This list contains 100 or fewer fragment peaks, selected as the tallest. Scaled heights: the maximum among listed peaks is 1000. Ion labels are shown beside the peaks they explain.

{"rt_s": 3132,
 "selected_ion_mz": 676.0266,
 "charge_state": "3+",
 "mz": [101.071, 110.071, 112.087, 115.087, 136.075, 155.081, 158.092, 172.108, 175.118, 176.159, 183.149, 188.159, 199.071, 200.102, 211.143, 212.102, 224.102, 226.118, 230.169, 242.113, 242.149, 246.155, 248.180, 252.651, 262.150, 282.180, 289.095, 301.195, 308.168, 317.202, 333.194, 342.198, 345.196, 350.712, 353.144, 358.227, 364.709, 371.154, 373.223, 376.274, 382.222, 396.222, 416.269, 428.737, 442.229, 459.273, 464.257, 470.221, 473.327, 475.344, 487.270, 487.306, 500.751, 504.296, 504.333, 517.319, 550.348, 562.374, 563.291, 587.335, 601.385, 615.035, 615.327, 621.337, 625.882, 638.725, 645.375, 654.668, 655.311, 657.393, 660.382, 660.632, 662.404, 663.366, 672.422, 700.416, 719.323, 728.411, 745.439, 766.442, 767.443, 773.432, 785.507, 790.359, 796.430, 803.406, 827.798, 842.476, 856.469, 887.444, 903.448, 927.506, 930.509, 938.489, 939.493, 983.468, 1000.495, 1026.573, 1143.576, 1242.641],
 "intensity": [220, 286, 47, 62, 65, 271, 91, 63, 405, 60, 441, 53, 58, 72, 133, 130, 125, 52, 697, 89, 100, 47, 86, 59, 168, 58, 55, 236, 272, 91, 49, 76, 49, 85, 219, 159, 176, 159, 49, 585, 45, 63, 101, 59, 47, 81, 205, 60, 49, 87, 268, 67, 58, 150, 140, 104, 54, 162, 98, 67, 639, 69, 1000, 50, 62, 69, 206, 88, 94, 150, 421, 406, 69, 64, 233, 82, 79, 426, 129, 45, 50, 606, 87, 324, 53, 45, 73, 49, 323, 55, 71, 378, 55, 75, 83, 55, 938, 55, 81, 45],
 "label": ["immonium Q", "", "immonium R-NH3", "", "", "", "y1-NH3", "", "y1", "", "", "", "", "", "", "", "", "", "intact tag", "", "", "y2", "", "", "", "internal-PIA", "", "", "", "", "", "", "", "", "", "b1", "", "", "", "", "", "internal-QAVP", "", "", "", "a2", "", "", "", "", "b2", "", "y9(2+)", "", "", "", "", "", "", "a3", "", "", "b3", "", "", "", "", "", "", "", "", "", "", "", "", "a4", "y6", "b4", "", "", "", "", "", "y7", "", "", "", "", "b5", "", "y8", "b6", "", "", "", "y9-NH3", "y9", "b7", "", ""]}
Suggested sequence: (+229.16)-QEQIQAVPIANC(+57.02)QAAR, 0.99
Error: -2.4 ppm
Intensity explained: 37%
Cleavages seen: 12 of 15
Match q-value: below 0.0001
Source protein: Plectin (Plec, Q9QXS1)
Location: 1375-1390
Measured neutral mass: 2025.058 Da

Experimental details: The sample was taken from Mus musculus. Recorded for this sample: material: CD4+ T cell blasts; extract: streptavidin affinity purification; mixed: p110δ-AviTag vs control pull-down, unstimulated vs TCR-stimulated. Digestion: trypsin. Spectra were recorded on Q Exactive Plus using HCD fragmentation.